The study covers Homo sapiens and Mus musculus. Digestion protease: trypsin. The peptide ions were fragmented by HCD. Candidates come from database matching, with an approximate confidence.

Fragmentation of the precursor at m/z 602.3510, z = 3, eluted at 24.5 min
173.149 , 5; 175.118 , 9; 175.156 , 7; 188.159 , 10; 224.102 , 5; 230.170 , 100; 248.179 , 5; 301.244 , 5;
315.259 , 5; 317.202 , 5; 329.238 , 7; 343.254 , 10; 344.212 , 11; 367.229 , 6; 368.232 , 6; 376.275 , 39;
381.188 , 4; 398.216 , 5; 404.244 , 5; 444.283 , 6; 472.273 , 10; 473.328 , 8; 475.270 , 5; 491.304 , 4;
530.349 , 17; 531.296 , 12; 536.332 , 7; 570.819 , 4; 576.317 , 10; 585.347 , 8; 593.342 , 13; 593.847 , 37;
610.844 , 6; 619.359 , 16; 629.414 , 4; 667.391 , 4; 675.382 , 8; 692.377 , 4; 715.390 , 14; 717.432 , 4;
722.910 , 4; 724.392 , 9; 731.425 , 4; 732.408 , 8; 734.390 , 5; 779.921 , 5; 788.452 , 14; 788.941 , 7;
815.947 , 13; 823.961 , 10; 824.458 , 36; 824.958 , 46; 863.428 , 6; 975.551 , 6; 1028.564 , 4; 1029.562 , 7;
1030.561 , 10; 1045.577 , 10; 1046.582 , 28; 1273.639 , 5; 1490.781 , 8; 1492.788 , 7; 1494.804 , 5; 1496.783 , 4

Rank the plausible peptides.
(+229.16)-NQLK(+229.16)EDQDK(+229.16)
Assignment confidence: very high

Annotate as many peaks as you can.
whole tag (230.170), b1+ (344.212), y1+ (376.275), a2+ (444.283), b2+ (472.273), y2+ (491.304), b5++ (536.332), b3+ (585.347), b6++ (593.847), y6++ (610.844), y3+ (619.359), y7++ (667.391), b8++ (715.390), y8-NH3++ (722.910), y8++ (731.425), y4+ (734.390), y5+ (863.428)
Likely also present: (+229.16)-SSATVGPK(+229.16), 2+, precursor 602.87. Ions: y2+ (473.328), b3+ (475.270), y3+ (530.349), b4+ (576.317), y4+ (629.414), b6+ (732.408)